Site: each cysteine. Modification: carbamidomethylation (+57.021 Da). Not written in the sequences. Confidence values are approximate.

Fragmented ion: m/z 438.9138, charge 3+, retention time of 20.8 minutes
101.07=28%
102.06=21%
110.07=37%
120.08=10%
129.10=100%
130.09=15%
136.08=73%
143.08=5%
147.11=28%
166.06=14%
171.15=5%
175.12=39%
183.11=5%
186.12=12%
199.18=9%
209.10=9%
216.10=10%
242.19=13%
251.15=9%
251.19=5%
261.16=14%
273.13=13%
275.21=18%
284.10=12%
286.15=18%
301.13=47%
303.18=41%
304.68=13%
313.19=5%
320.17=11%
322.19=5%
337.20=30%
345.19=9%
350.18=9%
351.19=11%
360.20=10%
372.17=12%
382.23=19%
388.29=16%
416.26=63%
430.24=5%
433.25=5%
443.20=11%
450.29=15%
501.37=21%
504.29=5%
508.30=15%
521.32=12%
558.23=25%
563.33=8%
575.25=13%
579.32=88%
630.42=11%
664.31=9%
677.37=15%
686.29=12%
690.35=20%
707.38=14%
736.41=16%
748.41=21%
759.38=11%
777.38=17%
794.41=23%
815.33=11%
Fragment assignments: 175.12 (y1), 303.18 (y2), 416.26 (y3), 579.32 (y4), 707.38 (y5), 794.41 (y6), 337.20 (b3), 450.29 (b4), 521.32 (b5), 261.16 (b5^2+), 304.68 (b6^2+), 736.41 (b7), 286.15 (y2-17), 690.35 (y5-17), 777.38 (y6-17), 183.11 (b2-17), 320.17 (b3-17), 433.25 (b4-17), 504.29 (b5-17), 360.20 (b7-17^2+), 209.10 (int. AH), 216.10 (int. SQ), 251.15 (int. HL), 322.19 (int. AHL), 101.07 (Imm-Q), 110.07 (Imm-H), 136.08 (Imm-Y)
Proposed peptides:
- KAHLASQYLQR, 99%
Formula: C58H95N19O16; Calculated monoisotopic mass: 1313.7204 Da; Intensity explained: 51%; Bonds covered: 8 of 10; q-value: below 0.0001; Taxon: Nasonia vitripennis; Measured neutral mass: 1313.720 Da; Order not shown by the fragments: K1-H3

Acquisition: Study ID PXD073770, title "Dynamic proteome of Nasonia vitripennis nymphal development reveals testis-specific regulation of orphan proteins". Organism: Nasonia vitripennis. The proteins had been digested by trypsin. Source instrument: Q Exactive HF.